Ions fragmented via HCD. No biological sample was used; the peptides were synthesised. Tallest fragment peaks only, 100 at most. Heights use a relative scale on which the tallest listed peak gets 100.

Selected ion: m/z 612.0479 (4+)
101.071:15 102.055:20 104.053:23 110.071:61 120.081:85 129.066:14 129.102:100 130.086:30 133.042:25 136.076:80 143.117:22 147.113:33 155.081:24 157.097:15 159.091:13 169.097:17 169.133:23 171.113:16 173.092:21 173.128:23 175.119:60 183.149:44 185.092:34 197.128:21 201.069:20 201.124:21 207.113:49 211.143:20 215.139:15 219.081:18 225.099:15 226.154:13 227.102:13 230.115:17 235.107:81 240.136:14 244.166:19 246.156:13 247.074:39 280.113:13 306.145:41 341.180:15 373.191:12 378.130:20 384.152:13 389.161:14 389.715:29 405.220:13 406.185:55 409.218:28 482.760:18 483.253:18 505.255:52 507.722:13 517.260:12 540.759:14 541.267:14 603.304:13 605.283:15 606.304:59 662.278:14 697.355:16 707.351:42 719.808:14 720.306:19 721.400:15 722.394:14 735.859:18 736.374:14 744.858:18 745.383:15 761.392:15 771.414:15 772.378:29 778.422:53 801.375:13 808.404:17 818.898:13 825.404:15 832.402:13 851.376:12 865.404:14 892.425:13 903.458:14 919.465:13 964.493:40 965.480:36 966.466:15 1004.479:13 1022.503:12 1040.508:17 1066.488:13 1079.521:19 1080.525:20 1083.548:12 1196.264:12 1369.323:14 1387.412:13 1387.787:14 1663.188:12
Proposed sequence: YAAVC(cam)KPLHYTTTMTTTVC(cam)AR, 0.99
Mods: carbamidomethylation on C5 and carbamidomethylation on C19 | Chemical formula: C105H169N29O32S3 | Theoretical neutral mass: 2444.1651 Da | Precursor error: -1.0 ppm | Share of listed intensity explained: 29%
Peak identities: immonium M at 104.053, immonium H at 110.071, immonium C(cam) at 133.042, immonium Y at 136.076, y1 at 175.119, a2 at 207.113, b2 at 235.107, y2 at 246.156, b3 at 306.145, y3-NH3 at 389.161, y3 at 406.185, y4 at 505.255, y5 at 606.304, y6 at 707.351, b7-H2O at 772.378, y7 at 808.404